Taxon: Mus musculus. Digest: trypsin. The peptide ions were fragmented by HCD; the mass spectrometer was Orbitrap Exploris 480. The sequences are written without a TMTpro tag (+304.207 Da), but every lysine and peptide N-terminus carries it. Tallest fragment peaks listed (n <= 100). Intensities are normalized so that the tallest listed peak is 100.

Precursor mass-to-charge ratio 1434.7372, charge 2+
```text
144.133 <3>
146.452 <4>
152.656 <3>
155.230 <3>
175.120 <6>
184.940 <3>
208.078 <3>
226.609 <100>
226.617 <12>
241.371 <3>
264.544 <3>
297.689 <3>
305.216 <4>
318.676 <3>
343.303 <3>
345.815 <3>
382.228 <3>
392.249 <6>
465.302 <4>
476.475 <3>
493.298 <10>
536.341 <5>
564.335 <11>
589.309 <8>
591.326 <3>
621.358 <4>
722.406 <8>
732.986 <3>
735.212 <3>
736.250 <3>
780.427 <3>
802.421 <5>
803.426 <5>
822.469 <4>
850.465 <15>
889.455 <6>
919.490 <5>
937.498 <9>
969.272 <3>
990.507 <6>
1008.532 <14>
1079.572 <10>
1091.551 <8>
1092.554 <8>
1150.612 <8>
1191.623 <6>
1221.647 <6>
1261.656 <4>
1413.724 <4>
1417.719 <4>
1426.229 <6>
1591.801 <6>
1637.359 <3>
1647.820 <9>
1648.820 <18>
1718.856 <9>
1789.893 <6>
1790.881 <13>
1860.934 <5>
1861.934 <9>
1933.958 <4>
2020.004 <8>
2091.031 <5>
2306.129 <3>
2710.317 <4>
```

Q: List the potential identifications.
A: STAGTGASAAAAGGGGSAAVTTSGGVGAGAGTR, probability 99%

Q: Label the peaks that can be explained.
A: b7 at 850.465; b9 at 1008.532; b3 at 564.335; b2 at 493.298; b10 at 1079.572; y24+i at 1861.934; b8 at 937.498; y22 at 1718.856; y21 at 1647.820; y13+i at 1092.554; b5 at 722.406; b11 at 1150.612; y7 at 589.309; y13 at 1091.551; b1 at 392.249; y1 at 175.120; precursor-NH3^2 at 1426.229; y11 at 889.455; b12 at 1221.647; y23 at 1789.893; y12 at 990.507; y24 at 1860.934; y10 at 802.421; b8-H2O at 919.490; a3 at 536.341; cleaved tag at 305.216; y15 at 1261.656; b4 at 621.358; a7 at 822.469; a2 at 465.302

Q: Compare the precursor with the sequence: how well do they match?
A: A theoretical m/z of 1434.7220 puts the error at +10.6 ppm.

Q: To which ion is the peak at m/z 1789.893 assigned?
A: The peak at m/z 1789.893 belongs to y23, i.e. the last 23 residues (AAGGGGSAAVTTSGGVGAGAGTR), charge 1+.